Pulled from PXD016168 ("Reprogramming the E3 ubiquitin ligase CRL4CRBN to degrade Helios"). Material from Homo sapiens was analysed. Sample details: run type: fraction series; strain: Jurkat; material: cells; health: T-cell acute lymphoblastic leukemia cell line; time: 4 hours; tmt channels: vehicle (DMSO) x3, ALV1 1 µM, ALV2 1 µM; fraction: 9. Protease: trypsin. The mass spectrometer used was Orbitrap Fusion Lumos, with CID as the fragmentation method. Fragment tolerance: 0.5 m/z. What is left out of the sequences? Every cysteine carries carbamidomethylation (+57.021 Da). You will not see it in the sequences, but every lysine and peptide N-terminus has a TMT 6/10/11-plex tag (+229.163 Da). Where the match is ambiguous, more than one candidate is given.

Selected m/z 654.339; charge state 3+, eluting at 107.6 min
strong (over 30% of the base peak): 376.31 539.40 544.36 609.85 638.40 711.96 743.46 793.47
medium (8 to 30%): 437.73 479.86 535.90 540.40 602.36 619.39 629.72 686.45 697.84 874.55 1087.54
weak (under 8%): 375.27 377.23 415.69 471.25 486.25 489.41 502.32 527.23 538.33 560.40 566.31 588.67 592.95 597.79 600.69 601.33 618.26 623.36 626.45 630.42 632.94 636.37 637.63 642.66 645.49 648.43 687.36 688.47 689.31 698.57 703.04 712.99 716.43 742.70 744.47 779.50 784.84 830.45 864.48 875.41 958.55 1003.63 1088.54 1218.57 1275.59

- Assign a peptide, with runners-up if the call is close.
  {"CVINNQEMGFYK": 0.99}

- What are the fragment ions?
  {"376.31": "y1", "377.23": "y1+i", "437.73": "y5(2+)", "479.86": "b6(2+)", "489.41": "b2", "502.32": "y6(2+)", "539.40": "y2", "540.40": "y2+i", "544.36": "b7(2+)", "602.36": "b3", "609.85": "b8(2+)", "623.36": "y8(2+)", "629.72": "b9-H2O(2+) or b9-NH3(2+)", "638.40": "b9(2+)", "686.45": "y3", "687.36": "y3+i", "711.96": "b10(2+)", "716.43": "b4", "743.46": "y4", "744.47": "y4+i", "793.47": "b11(2+)", "830.45": "b5", "874.55": "y5", "875.41": "y5+i", "958.55": "b6", "1003.63": "y6", "1087.54": "b7", "1088.54": "b7+i", "1218.57": "b8", "1275.59": "b9"}

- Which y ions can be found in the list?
  y1, y2, y3, y4, y5, y6 and y8.

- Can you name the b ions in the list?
  b2, b3, b4, b5, b6, b7, b8, b9, b10 and b11.

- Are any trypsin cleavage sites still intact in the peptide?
  Missed sites: 0.

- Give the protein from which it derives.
  Spectrin beta chain, non-erythrocytic 1 (SPTBN1, Q01082), residues 2227 to 2238.